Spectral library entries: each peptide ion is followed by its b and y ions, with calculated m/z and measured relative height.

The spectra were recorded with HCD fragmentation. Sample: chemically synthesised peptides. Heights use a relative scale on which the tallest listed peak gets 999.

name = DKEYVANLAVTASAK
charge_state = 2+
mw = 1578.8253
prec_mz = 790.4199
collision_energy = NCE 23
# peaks
147.113;190 <y1>
218.150;70 <y2>
244.129;350 <b2>
305.182;140 <y3>
373.172;410 <b3>
376.219;90 <y4>
477.267;250 <y5>
536.235;350 <b4>
576.335;110 <y6>
635.304;480 <b5>
647.372;350 <y7>
706.341;230 <b6>
732.906;270 <y14++>
760.456;150 <y8>
874.499;390 <y9>
933.468;120 <b8>
945.536;999 <y10>
1004.505;70 <b9>
1044.605;589 <y11>
1103.573;160 <b10>
1207.668;579 <y12>
1336.711;480 <y13>

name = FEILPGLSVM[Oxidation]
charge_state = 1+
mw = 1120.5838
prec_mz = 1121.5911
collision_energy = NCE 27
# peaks
166.053;20 <y1>
265.122;20 <y2>
277.118;60 <b2>
352.154;20 <y3>
390.202;110 <b3>
465.238;20 <y4>
503.286;40 <b4>
619.312;999 <y6>
657.361;60 <b6>
732.396;120 <y7>
770.445;80 <b7>
857.477;40 <b8>
956.545;20 <b9>

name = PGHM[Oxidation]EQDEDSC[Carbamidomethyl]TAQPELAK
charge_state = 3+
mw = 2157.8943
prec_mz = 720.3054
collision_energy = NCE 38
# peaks
147.113;180 <y1>
155.081;30 <b2>
218.150;220 <y2>
284.613;20 <b5++>
292.140;170 <b3>
331.234;260 <y3>
348.642;70 <b6++>
406.156;390 <b7++>
429.240;50 <y8++>
439.176;150 <b4>
460.277;70 <y4>
470.677;100 <b8++>
528.190;330 <b9++>
557.329;999 <y5>
568.218;160 <b5>
571.706;100 <b10++>
685.388;80 <y6>
696.277;160 <b6>
756.425;280 <y7>
811.304;160 <b7>
857.473;240 <y8>
940.346;90 <b8>
1017.503;70 <y9>
1055.373;90 <b9>
1104.535;30 <y10>
1142.406;60 <b10>
1219.562;20 <y11>

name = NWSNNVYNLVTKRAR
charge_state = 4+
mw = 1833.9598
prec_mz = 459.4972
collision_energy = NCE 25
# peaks
301.130;50 <b2>
365.738;50 <y6++>
374.224;60 <y9+++>
407.247;20 <y10+++>
422.280;70 <y7++>
445.261;10 <y11+++>
479.301;420 <y8++>
483.276;30 <y12+++>
502.204;30 <b4>
512.286;210 <y13+++>
560.833;999 <y9++>
574.313;40 <y14+++>
610.367;60 <y10++>
616.247;190 <b5>
667.389;50 <y11++>
715.316;40 <b6>

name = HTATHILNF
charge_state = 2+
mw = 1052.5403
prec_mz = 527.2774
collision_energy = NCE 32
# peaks
166.086;190 <y1>
239.114;210 <b2>
274.632;789 <b5++>
280.129;300 <y2>
310.151;110 <b3>
331.174;689 <b6++>
387.716;240 <b7++>
411.199;180 <b4>
444.738;240 <b8++>
548.258;999 <b5>
661.342;270 <b6>
774.426;90 <b7>
815.441;20 <y7>
888.469;20 <b8>
916.489;30 <y8>

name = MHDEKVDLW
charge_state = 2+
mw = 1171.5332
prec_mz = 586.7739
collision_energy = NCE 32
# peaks
205.097;579 <y1>
269.107;999 <b2>
318.181;220 <y2>
370.673;20 <b6++>
384.134;220 <b3>
428.187;260 <b7++>
433.208;20 <y3>
484.729;140 <b8++>
513.176;190 <b4>
521.254;679 <y8++>
641.271;140 <b5>
660.372;40 <y5>
740.340;160 <b6>
789.414;90 <y6>
855.367;280 <b7>
904.441;310 <y7>
968.451;210 <b8>
1041.500;110 <y8>

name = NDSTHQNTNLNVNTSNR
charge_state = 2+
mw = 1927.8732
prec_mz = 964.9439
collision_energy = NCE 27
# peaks
175.119;80 <y1>
376.194;130 <y3>
477.242;270 <y4>
555.216;360 <b5>
591.284;619 <y5>
683.274;490 <b6>
756.369;969 <y13++>
797.317;120 <b7>
804.396;460 <y7>
806.893;450 <y14++>
850.409;979 <y15++>
898.365;90 <b8>
907.922;150 <y16++>
917.480;240 <y8>
1031.523;400 <y9>
1125.492;120 <b10>
1132.571;400 <y10>
1239.535;90 <b11>
1246.613;839 <y11>
1338.603;290 <b12>
1374.672;999 <y12>